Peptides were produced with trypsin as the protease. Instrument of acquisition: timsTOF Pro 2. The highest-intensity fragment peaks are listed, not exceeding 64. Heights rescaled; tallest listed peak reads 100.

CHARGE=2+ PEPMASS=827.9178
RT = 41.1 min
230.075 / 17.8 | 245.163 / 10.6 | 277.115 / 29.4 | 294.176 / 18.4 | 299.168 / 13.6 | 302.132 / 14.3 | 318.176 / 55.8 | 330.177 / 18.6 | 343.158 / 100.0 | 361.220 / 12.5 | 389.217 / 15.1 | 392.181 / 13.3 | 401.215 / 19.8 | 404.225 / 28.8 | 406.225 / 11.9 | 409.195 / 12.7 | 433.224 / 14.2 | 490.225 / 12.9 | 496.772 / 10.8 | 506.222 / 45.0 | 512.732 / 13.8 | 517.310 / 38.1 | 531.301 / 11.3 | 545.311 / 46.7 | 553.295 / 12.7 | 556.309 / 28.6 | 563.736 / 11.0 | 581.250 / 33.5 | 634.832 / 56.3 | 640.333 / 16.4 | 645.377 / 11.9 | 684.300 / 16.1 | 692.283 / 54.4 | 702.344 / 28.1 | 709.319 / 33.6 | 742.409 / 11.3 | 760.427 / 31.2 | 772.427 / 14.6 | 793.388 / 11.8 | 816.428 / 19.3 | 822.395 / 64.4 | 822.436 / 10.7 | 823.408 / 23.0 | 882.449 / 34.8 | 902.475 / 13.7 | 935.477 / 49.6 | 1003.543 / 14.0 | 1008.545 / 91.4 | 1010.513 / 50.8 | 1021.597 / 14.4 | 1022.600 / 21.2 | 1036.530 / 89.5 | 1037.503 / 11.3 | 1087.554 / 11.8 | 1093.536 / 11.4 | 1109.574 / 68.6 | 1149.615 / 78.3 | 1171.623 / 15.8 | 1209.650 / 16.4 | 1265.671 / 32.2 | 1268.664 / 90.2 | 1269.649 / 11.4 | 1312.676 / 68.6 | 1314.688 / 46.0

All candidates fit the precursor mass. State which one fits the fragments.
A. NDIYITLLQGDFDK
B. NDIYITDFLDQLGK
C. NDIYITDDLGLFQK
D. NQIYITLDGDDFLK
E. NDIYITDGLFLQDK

The peptide is NDIYITLLQGDFDK (A).

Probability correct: 0.99
What each peak is: 581.25 = y5, 709.32 = y6, 822.40 = y7, 935.48 = y8, 1036.53 = y9, 1149.62 = y10, 1312.68 = y11, 230.08 = b2, 343.16 = b3, 506.22 = b4, 392.18 = y3-NH3, 692.28 = y6-NH3, 702.34 = b6-H2O, 299.17 = int. LQG
Another precursor seems to contribute: LGFAGVVQEISFGTTK, 2+, precursor 827.44. Ions: 389.22 = b4, 406.23 = y4, 553.30 = y5, 772.43 = b8, 882.45 = y8, 1010.51 = y9, 1109.57 = y10, 1265.67 = y12